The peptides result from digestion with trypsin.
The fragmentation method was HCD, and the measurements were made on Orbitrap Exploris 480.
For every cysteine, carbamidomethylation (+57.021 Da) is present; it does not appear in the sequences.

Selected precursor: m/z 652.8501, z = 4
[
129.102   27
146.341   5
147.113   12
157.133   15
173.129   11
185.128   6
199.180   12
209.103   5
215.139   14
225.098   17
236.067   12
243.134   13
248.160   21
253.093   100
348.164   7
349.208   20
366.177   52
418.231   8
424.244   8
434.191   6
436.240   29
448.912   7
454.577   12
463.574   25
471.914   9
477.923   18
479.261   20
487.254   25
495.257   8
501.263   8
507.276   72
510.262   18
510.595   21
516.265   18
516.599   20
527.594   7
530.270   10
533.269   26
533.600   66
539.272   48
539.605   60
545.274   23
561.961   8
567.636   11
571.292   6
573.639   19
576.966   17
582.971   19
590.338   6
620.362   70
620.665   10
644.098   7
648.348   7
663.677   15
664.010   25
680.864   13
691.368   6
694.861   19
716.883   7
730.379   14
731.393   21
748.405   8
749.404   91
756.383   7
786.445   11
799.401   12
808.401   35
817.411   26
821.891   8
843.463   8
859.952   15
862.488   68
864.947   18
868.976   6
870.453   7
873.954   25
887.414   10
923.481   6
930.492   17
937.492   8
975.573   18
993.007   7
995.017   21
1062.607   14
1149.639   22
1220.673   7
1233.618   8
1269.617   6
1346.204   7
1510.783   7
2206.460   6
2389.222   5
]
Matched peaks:
147.113 → y1 +K
248.160 → y2 +T
349.208 → y3 +T
436.240 → y4 +S
507.276 → y5 +A
620.362 → y6 +L
749.404 → y7 +E
862.488 → y8 +L
975.573 → y9 +L
1062.607 → y10 +S
1149.639 → y11 +S
1220.673 → y12 +A
843.463 → y16++
937.492 → y18++ +GM
748.405 → y21+++ +IKQ
253.093 → b2 +DH
366.177 → b3 +L
479.261 → b4 +I
923.481 → b8
694.861 → b12++
463.574 → b12+++
730.379 → b13++ +A
487.254 → b13+++
516.265 → b14+++ +S
817.411 → b15++ +S
545.274 → b15+++
873.954 → b16++ +L
582.971 → b16+++
930.492 → b17++ +L
620.665 → b17+++
995.017 → b18++ +E
663.677 → b18+++
129.102 → y1-H2O
418.231 → y4-H2O
731.393 → y7-H2O
993.007 → y19-NH3++
348.164 → b3-H2O
808.401 → b15-H2O++
864.947 → b16-H2O++
225.098 → a2
648.348 → prec-H2O++++
157.133 → int(LA-CO)
185.128 → int(LA)
209.103 → int(HA)
215.139 → int(LE-CO)
243.134 → int(LE)
516.599 → b14+++ isotope
664.010 → b18+++ isotope
Proposed sequence: DHLIKQGMKAEHASSLLELASTTK (confident)
PTMs: none | Elemental formula: C112H190N32O37S | Error: +0.9 ppm | Intensity explained: 66% | Backbone bonds with an ion: 17 of 23 | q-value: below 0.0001 | Stretches of unproven order: D1-H2, K5-Q6, G7-M8, K9-H12